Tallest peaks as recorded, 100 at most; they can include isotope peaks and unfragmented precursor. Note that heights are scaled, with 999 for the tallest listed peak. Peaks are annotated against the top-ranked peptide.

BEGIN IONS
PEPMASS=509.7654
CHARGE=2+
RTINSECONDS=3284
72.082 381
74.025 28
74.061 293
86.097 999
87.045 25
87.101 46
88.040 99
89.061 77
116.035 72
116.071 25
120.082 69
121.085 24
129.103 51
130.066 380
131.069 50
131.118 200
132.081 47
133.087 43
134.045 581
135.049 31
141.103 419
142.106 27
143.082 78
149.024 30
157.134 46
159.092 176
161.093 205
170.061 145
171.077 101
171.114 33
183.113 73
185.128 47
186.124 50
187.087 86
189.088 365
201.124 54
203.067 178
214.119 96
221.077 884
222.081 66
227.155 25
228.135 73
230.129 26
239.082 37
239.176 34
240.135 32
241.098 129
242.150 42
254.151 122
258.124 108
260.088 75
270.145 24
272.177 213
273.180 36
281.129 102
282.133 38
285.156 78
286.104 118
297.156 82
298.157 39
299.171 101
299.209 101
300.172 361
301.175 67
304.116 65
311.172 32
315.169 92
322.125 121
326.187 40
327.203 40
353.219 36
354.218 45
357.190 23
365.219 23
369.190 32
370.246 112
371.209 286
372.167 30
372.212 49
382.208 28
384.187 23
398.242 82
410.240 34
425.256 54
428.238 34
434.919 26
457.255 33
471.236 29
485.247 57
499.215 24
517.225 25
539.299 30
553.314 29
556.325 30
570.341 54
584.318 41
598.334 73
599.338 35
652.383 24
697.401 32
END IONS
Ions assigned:
134.05: y1
221.08: y2
322.13: y3
300.17: b2
371.21: b3
598.33: b6
697.40: b7
116.04: y1-H2O
203.07: y2-H2O
304.12: y3-H2O
517.23: y6-H2O
272.18: a2
570.34: a6
157.13: AL-CO internal
161.09: TS-CO internal
171.08: TS-H2O internal
171.11: LG internal
183.11: VT-H2O internal
185.13: AL internal
189.09: TS internal
201.12: VT internal
214.12: GGV internal
228.14: LGG internal
230.13: WA-CO internal
242.15: ALG internal
258.12: WA internal
299.17: ALGG internal
315.17: GGVT internal
327.20: LGGV internal
72.08: Imm-V
74.06: Imm-T
86.10: Imm-L/I
88.04: Imm-D
159.09: Imm-W
87.10: Imm-L/I isotope
135.05: y1 isotope
222.08: y2 isotope
273.18: a2 isotope
301.18: b2 isotope
372.21: b3 isotope
599.34: b6 isotope
Best match: IWALGGVTSD (very high, 99%)
Elemental formula: C46H71N11O15; Matched intensity: 64%; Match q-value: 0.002; Protein: Calcium-activated chloride channel regulator 1 (Clca1, Q9D7Z6); Protein positions: 676-685; Precursor neutral mass: 1017.516 Da

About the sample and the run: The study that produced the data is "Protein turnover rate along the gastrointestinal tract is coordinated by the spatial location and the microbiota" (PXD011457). Sample origin: Mus musculus. Protease used: trypsin. The data were collected using HCD fragmentation.